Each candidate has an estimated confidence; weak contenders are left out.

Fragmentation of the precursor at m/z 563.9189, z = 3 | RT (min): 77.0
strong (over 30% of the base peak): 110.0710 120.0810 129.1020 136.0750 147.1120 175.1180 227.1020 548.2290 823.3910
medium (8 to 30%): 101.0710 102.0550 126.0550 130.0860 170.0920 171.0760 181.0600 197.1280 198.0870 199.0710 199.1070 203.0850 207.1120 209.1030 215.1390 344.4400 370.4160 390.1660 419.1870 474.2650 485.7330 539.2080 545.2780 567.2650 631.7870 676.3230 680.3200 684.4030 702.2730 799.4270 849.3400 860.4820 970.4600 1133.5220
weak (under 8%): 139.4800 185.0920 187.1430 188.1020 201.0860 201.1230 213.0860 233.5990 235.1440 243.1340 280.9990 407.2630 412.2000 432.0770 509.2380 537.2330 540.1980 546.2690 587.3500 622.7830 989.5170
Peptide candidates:
* QSDPEYFFKEEDR - 0.99
Calculated mass: 1688.7318 Da
Error: +1.8 ppm
Backbone bonds with an ion: 8 of 12
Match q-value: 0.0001
Precursor neutral mass: 1688.735 Da
Stretches of unproven order: Q1-P4, E11-D12
Explained peaks: 120.0810 = immonium F, 136.0750 = immonium Y, 175.1180 = y1, 548.2290 = y4, 227.1020 = PE internal, 823.3910 = y6, 970.4600 = y7, 539.2080 = b5-18, 676.3230 = y5, 199.1070 = PE-28 internal, 199.0710 = b2-17, 419.1870 = y3, 102.0550 = immonium E, 1133.5220 = y8, 101.0710 = a1, 567.2650 = y8^2, 390.1660 = PEY internal, 702.2730 = b6-18, 849.3400 = b7-18, 198.0870 = b2-18, 485.7330 = y7^2, 631.7870 = y9^2, 412.2000 = y6^2, 185.0920 = DP-28 internal, 188.1020 = a2, 213.0860 = DP internal, 622.7830 = y9-18^2, 537.2330 = PEYF internal

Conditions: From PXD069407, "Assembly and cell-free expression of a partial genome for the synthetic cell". PURE reactions (37 °C, 16 h) digested overnight with trypsin in ammonium bicarbonate; nano-LC C18 (50 cm, 105 min gradient) on Q Exactive Plus, data-dependent top-10 HCD. Recorded for this sample: material: cell-free expression reaction (PURE system); time: 16 h at 37 °C; extract: tryptic digest. Enzyme used for proteolysis: trypsin.